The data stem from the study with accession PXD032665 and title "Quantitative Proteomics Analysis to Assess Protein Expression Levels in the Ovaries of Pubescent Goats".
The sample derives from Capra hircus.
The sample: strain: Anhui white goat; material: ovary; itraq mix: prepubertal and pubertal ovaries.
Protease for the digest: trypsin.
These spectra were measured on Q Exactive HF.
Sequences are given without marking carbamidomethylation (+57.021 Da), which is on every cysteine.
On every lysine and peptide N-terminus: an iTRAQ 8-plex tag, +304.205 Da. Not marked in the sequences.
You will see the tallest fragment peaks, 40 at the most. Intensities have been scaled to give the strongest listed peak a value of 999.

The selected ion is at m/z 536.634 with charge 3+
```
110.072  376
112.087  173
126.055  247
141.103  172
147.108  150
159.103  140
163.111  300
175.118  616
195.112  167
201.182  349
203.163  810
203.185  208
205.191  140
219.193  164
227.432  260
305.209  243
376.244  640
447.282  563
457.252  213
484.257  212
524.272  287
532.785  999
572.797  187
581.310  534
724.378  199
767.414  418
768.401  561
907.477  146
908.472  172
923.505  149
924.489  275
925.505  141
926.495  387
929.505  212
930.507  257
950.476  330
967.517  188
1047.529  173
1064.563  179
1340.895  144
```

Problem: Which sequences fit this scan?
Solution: AAPPPEAGRPGQR
Confidence: 99%

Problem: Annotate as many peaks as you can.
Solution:
* 112.09 = R-17 immonium
* 175.12 = y1
* 195.11 = internal-PP
* 376.24 = b1
* 447.28 = b2
* 457.25 = y4
* 484.26 = y9^2
* 524.27 = y10-17^2
* 532.79 = y10^2
* 572.80 = y11-17^2
* 581.31 = y11^2
* 724.38 = y7-17
* 950.48 = y9-17
* 967.52 = y9
* 1047.53 = y10-17
* 1064.56 = y10

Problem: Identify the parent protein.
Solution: Adhesion G protein-coupled receptor A2 (ADGRA2, A0A452EYM7), residues 1258 to 1270.

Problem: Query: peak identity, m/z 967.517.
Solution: At m/z 967.517: y9, corresponding to the last 9 residues (PEAGRPGQR), charge 1+.